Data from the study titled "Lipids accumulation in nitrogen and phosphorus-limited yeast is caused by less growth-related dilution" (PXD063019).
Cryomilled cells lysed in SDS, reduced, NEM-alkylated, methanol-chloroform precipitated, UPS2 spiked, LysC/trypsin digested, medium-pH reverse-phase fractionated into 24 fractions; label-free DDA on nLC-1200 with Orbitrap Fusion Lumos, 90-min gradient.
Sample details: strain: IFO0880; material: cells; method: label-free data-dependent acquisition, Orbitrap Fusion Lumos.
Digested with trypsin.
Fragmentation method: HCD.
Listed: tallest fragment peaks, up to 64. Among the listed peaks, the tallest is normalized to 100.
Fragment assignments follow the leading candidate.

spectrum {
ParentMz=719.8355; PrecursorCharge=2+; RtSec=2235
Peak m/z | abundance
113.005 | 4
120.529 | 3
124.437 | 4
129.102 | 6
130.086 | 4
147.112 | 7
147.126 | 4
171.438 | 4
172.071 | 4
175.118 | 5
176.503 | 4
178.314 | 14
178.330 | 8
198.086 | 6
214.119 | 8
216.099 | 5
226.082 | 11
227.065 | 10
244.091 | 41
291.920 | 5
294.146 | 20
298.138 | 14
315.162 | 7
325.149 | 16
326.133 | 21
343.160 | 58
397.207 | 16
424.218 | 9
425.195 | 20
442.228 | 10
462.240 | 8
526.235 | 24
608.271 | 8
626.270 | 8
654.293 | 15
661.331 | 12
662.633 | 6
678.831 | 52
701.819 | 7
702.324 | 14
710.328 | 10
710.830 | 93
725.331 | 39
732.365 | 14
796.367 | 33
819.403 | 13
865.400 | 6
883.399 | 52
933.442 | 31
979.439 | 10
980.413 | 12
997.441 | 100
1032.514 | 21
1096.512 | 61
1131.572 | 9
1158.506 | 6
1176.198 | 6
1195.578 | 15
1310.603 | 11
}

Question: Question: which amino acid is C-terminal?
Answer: Lysine (K).

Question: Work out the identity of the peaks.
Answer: y1 (147.112), y2 (294.146), y4 (526.235), y5 (654.293), y6 (725.331), y7 (796.367), y8 (883.399), y9 (997.441), y10 (1096.512), y11 (1195.578), y12 (1310.603), b2 (244.091), b3 (343.160), b4 (442.228), y1-H2O (129.102), y1-NH3 (130.086), y4-CH4SO (462.240), y6-CH4SO (661.331), y7-CH4SO (732.365), y8-CH4SO (819.403), y9-CH4SO (933.442), y9-H2O (979.439), y9-NH3 (980.413), y10-CH4SO (1032.514), y11-CH4SO (1131.572), b2-H2O (226.082), b2-NH3 (227.065), b3-H2O (325.149), b3-NH3 (326.133), b4-H2O (424.218), b6-NH3 (626.270), a2 (216.099), a3 (315.162), parent-H2O^2 (710.830), int. VN (214.119)

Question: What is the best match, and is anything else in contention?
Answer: QDVVNSAAQTMM[+15.9949]K, fairly confident, 95%

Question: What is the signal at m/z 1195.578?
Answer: The peak at m/z 1195.578 is the ion y11, which here means the last 11 residues (VVNSAAQTMMK), charge 1+.

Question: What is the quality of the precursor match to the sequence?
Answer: The mass error is -1.9 ppm, as the calculated m/z is 719.8369.

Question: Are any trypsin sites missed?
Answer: Count: 0.